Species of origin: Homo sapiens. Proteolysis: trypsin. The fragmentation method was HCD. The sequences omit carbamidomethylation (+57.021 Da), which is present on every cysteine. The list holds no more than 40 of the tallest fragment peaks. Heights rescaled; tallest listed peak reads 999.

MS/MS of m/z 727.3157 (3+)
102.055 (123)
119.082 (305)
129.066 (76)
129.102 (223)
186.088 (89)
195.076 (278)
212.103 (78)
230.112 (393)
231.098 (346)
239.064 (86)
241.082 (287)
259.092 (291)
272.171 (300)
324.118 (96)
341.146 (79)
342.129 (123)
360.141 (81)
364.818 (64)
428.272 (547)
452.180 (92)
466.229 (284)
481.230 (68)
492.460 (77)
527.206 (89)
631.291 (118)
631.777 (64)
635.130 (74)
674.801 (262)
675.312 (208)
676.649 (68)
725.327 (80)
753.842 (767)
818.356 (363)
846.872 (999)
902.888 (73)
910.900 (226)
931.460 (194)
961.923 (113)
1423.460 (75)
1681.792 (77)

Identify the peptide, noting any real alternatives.
  EETQGEGTSSAGDSEATDRPR | 0.99

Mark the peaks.
y2 (272.171), y3 (428.272), y8 (931.460), y8++ (466.229), y12++ (631.291), y13++ (674.801), y14++ (725.327), y15++ (753.842), y16++ (818.356), y17++ (846.872), y18++ (910.900), b2 (259.092), b3 (360.141), b2-H2O (241.082), b3-H2O (342.129), b5-H2O (527.206), a1 (102.055), a2 (231.098), int AG (129.066), int QG (186.088), int TQ-H2O (212.103), int TQ (230.112)

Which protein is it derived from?
Microtubule-associated serine/threonine-protein kinase 1 (MAST1, Q9Y2H9), residues 840 to 860.

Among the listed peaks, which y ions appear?
y2, y3, y8, y12, y13, y14, y15, y16, y17 and y18.

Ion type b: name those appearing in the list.
b2 and b3.

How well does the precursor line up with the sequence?
A theoretical m/z of 727.3160 puts the error at -0.4 ppm.